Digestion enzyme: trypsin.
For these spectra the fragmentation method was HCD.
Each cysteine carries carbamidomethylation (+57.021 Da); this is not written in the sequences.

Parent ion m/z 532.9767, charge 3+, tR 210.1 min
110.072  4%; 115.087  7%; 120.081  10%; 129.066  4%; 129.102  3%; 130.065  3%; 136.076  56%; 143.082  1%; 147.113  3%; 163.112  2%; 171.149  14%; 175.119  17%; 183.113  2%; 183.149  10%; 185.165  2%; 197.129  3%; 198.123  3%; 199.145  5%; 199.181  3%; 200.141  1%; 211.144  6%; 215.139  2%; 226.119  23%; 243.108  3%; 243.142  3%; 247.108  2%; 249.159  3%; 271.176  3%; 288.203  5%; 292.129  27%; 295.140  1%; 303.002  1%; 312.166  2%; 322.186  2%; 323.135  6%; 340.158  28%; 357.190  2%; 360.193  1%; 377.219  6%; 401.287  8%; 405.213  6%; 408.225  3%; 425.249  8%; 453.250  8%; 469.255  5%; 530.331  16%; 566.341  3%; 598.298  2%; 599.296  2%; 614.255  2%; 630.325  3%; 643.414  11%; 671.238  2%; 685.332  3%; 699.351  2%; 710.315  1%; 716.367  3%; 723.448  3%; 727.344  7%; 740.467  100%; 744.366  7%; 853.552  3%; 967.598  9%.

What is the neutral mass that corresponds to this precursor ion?
Neutral mass = 3 × (m/z − 1.00728) = 1595.908 Da.

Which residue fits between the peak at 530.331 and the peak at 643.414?
The separation is 113.083, consistent with leucine or isoleucine (L/I) at residue mass 113.084.

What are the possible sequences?
AGYLPQNIPLEIIR, very strong, 99%

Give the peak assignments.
[(129.066, "b2"), (136.076, "imm(Y)"), (175.119, "y1"), (183.149, "LP-28 internal"), (198.123, "PQ-28 internal"), (211.144, "LP internal"), (226.119, "PQ internal"), (243.108, "QN internal"), (271.176, "y2-17"), (288.203, "y2"), (292.129, "b3"), (377.219, "a4"), (401.287, "y3"), (405.213, "b4"), (530.331, "y4"), (630.325, "b6"), (643.414, "y5"), (727.344, "b7-17"), (740.467, "y6"), (744.366, "b7"), (853.552, "y7"), (967.598, "y8")]

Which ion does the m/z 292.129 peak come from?
Identity of m/z 292.129: b3 - the first 3 residues (AGY), charge 1+.